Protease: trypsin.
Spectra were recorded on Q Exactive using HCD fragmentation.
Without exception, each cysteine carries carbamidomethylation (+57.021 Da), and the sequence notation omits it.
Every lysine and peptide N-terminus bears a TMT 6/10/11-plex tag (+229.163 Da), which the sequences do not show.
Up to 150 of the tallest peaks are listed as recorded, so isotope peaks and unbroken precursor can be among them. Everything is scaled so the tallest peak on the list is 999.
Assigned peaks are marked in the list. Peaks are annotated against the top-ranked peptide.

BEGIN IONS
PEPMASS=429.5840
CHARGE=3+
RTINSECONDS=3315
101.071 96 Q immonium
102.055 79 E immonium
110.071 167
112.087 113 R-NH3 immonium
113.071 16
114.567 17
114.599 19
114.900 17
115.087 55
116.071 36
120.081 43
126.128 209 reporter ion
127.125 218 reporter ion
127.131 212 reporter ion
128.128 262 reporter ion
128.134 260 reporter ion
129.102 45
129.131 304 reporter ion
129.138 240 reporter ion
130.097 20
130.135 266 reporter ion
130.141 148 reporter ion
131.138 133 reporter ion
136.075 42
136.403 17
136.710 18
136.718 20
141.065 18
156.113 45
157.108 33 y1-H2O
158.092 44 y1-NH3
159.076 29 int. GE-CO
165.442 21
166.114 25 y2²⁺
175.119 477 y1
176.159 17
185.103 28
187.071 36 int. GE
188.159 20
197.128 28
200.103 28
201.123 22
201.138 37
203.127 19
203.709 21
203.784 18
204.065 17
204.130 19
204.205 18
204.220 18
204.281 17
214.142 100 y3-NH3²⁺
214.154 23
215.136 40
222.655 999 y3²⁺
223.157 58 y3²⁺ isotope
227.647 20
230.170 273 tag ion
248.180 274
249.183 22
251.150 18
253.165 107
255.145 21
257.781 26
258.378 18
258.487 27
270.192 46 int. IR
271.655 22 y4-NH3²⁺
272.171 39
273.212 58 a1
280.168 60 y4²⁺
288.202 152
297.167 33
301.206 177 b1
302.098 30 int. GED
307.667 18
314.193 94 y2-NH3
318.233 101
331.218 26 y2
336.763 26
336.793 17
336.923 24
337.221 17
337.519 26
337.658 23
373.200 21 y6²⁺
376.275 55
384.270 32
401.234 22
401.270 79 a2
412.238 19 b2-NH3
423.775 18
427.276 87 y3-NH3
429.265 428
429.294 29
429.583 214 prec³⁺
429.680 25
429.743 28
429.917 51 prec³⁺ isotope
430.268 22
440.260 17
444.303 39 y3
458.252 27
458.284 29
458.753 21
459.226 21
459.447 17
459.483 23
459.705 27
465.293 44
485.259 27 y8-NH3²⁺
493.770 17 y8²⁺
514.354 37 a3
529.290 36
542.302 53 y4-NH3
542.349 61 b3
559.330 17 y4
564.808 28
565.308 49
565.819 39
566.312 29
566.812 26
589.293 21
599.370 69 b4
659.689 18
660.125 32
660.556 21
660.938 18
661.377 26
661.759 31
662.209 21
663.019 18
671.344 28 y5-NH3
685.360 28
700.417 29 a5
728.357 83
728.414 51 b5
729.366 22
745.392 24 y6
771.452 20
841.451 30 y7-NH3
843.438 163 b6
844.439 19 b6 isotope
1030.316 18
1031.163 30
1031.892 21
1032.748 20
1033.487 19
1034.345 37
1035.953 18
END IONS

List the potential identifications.
AQLGEDIRR
Estimated confidence: 99%

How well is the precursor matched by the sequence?
Taking 429.5841 as the calculated m/z, the error equals -0.3 ppm.

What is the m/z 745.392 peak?
The peak at m/z 745.392 is y6: the last 6 residues (GEDIRR), charge 1+.

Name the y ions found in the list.
y1, y2, y3, y4, y6 and y8.